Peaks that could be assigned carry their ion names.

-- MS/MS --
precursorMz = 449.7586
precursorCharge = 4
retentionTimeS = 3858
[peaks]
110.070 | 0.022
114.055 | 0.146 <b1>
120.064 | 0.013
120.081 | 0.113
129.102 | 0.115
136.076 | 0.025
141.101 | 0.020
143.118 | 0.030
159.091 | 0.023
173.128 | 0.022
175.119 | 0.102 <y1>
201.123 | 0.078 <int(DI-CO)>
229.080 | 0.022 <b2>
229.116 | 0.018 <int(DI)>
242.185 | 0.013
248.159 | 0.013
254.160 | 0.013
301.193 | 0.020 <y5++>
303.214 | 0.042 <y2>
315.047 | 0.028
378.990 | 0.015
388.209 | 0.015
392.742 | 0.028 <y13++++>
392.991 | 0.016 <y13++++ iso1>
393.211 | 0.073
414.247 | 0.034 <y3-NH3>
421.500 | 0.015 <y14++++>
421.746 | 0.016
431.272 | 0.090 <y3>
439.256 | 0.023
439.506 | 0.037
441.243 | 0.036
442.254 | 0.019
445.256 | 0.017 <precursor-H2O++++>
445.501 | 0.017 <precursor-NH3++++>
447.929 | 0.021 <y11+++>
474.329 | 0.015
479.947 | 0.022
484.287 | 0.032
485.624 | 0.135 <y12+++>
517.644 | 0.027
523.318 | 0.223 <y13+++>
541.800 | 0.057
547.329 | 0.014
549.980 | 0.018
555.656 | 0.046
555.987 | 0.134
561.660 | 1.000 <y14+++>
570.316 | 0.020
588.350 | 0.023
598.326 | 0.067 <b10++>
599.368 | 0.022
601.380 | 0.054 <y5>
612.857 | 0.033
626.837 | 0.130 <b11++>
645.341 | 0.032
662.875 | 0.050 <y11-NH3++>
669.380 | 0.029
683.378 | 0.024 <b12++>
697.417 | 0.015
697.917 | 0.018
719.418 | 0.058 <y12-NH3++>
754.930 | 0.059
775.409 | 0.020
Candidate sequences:
  [+42.0106]-ADIIARLREDGIQKR 99%
Formula: C76H134N26O24; Bond coverage: 9 of 14; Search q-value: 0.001; From protein: AH receptor-interacting protein (AIP, O00170); Species: Homo sapiens; Order taken from the database: A5-D10

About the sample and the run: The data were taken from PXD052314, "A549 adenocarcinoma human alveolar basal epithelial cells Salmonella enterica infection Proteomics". Species listed for the study: Escherichia coli and Homo sapiens. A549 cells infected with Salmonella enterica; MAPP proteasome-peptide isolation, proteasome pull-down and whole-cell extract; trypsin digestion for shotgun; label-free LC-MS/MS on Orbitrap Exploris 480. Conditions of this sample: strain: A549; material: cells. Proteolytic digestion was not part of the sample preparation. Mass spectrometer Orbitrap Exploris 480, fragmentation HCD.